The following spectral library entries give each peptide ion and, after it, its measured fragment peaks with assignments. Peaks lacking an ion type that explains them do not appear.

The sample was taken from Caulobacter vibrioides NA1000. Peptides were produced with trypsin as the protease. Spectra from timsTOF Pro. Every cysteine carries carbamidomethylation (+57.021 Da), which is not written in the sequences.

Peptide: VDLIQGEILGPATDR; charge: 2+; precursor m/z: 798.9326
add_peak(300.15, 3) "int. GEI"
add_peak(315.13, 5) "int. QGE"
add_peak(328.19, 59) "b3"
add_peak(391.20, 5) "y3"
add_peak(413.27, 14) "a4"
add_peak(428.22, 6) "int. IQGE"
add_peak(441.27, 26) "b4"
add_peak(559.28, 44) "y5"
add_peak(569.33, 23) "b5"
add_peak(569.79, 4) "y11-H2O++"
add_peak(598.36, 7) "a6"
add_peak(616.30, 100) "y6"
add_peak(626.34, 6) "b6"
add_peak(727.40, 3) "a7"
add_peak(729.39, 44) "y7"
add_peak(755.39, 23) "b7"
add_peak(789.93, 5) "precursor-H2O++"
add_peak(840.49, 3) "a8"
add_peak(842.47, 20) "y8"
add_peak(851.46, 10) "b8-NH3"
add_peak(868.48, 23) "b8"
add_peak(971.51, 10) "y9"
add_peak(1028.53, 71) "y10"
add_peak(1139.55, 4) "y11-NH3"
add_peak(1156.59, 66) "y11"
How sure: 0.99

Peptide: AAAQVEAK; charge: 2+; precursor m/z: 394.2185
add_peak(200.14, 7) "y2-H2O"
add_peak(271.14, 8) "int. AAQ"
add_peak(299.17, 20) "int. AQV"
add_peak(329.18, 48) "y3-H2O"
add_peak(347.19, 41) "y3"
add_peak(357.18, 11) "int. QVE"
add_peak(428.21, 25) "int. AQVE"
add_peak(428.25, 15) "y4-H2O"
add_peak(446.26, 34) "y4"
add_peak(556.31, 14) "y5-H2O"
add_peak(557.29, 59) "y5-NH3"
add_peak(574.32, 64) "y5"
add_peak(627.36, 6) "y6-H2O"
add_peak(628.33, 18) "y6-NH3"
add_peak(645.36, 100) "y6"
add_peak(716.40, 19) "y7"
How sure: 0.99